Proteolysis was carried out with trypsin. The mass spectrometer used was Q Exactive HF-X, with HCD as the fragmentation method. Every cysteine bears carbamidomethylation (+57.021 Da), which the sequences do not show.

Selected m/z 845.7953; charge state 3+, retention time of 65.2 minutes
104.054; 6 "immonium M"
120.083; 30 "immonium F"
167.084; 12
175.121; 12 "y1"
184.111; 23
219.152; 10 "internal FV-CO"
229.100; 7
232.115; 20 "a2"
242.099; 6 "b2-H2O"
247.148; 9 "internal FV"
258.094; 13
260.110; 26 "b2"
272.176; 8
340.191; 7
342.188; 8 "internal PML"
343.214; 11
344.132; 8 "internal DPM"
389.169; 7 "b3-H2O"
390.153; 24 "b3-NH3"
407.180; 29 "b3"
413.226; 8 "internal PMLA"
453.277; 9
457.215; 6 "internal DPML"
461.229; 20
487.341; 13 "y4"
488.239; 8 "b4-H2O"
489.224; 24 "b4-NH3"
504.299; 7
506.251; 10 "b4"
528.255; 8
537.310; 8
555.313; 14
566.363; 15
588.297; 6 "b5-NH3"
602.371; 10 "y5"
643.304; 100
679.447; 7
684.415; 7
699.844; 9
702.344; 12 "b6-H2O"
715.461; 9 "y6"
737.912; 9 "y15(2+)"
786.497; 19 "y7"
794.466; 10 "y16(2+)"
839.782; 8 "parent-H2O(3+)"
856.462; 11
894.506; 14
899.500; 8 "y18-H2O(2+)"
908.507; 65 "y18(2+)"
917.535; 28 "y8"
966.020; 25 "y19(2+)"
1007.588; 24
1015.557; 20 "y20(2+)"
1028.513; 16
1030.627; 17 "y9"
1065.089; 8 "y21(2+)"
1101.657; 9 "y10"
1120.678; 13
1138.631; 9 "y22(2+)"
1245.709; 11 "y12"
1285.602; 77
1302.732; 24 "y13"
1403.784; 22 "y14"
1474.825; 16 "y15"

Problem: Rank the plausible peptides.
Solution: QMFVVDPMLATGGSAIMAIDALKR
Probability correct: 0.90

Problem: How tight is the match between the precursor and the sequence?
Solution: Calculated m/z: 845.7759; error: +22.9 ppm.

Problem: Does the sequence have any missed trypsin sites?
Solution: Yes, 1; the enzyme did not cut after K23.

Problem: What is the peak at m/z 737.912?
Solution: The ion observed at m/z 737.912 is y15(2+). It represents the last 15 residues (ATGGSAIMAIDALKR), charge 2+.